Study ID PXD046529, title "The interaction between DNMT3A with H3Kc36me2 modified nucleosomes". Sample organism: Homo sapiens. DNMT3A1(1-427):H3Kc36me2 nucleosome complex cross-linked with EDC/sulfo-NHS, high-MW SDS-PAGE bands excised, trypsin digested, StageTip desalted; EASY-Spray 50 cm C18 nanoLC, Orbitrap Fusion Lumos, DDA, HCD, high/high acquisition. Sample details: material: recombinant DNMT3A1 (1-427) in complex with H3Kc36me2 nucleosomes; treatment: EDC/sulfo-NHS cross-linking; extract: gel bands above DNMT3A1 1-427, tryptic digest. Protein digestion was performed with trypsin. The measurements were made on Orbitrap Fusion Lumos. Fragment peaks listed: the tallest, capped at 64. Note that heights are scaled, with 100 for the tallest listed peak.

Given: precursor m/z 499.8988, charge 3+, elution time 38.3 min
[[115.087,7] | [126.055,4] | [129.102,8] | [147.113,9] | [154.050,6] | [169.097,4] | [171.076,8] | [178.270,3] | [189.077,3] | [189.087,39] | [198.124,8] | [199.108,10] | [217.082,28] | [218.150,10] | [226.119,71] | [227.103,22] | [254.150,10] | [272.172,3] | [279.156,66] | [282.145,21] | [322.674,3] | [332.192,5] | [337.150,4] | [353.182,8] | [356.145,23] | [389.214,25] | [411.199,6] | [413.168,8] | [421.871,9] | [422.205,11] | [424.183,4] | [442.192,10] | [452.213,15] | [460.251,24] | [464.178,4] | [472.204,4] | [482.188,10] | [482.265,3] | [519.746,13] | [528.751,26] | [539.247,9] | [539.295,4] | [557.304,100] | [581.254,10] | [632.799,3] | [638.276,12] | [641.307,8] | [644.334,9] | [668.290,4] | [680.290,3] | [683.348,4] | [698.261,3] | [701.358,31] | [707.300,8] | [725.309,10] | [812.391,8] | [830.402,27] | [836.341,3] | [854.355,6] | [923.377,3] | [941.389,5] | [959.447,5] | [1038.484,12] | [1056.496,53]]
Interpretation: SEPQPEEGSPAGGQK (99%)
Modified residues: none
Theoretical neutral mass: 1496.6743 Da
Precursor mass error: +0.2 ppm
Share of listed intensity explained: 83%
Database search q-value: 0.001
Protein match: DNA (cytosine-5)-methyltransferase 3A (DNMT3A, Q9Y6K1)
Observed mass: 1496.675 Da
Order taken from the database: S1-E2, P3-Q4, G13-Q14
Fragment assignments: y1-H2O at 129.10; y1 at 147.11; internal PA at 169.10; a2 at 189.09; internal PQ-CO at 198.12; internal EP-CO at 199.11; b2 at 217.08; internal PQ at 226.12; internal EP at 227.10; y6++ at 279.16; y7++ at 322.67; y3 at 332.19; internal PEE at 356.15; y4 at 389.21; internal PAGGQ at 411.20; internal PEEG at 413.17; b4-H2O at 424.18; b4 at 442.19; internal EPQP at 452.21; y5 at 460.25; y11-H2O++ at 519.75; y11++ at 528.75; b5 at 539.25; y6 at 557.30; internal PQPEE at 581.25; y13-NH3++ at 632.80; internal PQPEEG at 638.28; y13++ at 641.31; y7 at 644.33; b6 at 668.29; y8-H2O at 683.35; y8 at 701.36; y9-H2O at 812.39; y9 at 830.40; b8-H2O at 836.34; b8 at 854.36; b9-H2O at 923.38; b9 at 941.39; y10 at 959.45; y11-H2O at 1038.48; y11 at 1056.50